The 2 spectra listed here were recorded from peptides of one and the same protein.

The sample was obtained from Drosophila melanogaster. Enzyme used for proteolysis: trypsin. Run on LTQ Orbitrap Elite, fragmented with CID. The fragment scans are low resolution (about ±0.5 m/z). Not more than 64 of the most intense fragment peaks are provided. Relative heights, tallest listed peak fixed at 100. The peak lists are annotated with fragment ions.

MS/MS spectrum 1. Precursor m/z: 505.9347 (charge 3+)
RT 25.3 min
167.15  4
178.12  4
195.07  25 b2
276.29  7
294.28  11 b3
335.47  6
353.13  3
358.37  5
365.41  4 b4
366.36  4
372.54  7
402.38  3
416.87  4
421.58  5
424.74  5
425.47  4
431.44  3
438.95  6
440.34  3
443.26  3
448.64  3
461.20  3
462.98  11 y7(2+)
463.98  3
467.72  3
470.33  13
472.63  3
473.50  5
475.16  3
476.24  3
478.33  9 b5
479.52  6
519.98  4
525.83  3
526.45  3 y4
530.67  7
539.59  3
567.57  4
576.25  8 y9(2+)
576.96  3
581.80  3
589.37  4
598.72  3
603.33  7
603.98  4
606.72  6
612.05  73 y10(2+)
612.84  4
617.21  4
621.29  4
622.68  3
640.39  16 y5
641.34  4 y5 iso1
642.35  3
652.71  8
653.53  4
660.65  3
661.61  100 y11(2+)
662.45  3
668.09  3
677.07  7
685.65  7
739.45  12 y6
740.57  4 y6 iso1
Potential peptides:
  GHVALNK[Carbamidomethyl]VNSYEK 0.90

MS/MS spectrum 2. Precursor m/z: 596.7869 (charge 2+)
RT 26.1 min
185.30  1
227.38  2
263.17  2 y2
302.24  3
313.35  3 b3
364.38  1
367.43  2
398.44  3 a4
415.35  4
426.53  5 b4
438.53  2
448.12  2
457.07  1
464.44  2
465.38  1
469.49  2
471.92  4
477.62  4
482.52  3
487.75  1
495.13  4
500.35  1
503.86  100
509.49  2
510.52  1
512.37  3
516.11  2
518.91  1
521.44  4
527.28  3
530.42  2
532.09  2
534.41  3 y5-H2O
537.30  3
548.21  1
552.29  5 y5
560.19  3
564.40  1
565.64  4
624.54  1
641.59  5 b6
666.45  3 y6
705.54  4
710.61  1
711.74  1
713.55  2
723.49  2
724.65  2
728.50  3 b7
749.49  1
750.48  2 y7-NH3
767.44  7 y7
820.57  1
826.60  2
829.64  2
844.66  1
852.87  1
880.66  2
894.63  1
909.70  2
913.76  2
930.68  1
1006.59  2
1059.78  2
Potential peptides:
  IAQITNSTTED 0.99

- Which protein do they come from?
  Protein lingerer (lig, Q86S05).

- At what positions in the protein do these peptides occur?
  IAQITNSTTED (72-82), GHVALNKVNSYEK (1240-1252).

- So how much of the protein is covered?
  The sequence coverage is 24 of 1375 residues, equal to 2%.